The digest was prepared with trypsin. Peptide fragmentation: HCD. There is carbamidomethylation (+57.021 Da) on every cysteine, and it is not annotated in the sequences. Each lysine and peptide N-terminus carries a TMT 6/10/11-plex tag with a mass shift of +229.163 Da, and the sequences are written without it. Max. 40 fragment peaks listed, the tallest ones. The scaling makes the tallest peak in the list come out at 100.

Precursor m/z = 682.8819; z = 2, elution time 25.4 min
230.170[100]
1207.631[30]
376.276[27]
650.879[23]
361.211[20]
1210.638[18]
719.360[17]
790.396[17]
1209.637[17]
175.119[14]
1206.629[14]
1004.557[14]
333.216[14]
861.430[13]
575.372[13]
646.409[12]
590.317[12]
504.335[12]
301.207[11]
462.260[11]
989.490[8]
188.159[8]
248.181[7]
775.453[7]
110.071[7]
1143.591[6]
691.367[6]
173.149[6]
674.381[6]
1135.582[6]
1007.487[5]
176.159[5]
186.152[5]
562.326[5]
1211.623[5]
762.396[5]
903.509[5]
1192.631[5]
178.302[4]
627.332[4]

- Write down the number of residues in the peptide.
  Length: 8 residues.

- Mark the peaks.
  whole tag = 230.17, a1 = 333.22, b1 = 361.21, y1 = 376.28, b2 = 462.26, y2 = 504.34, a3 = 562.33, y3 = 575.37, b3 = 590.32, y4 = 646.41, a4 = 691.37, b4 = 719.36, y5 = 775.45, b5 = 790.40, b6 = 861.43, y6 = 903.51, b7 = 989.49, y7 = 1004.56

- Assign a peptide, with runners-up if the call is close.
  MTQEAAQK
Assignment confidence: confident, 99%

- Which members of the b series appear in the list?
  b1, b2, b3, b4, b5, b6 and b7.

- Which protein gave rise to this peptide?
  RNA-binding protein 28 (RBM28, Q9NW13, Homo sapiens), residues 384 to 391 (other genes whose proteins hold it: 1).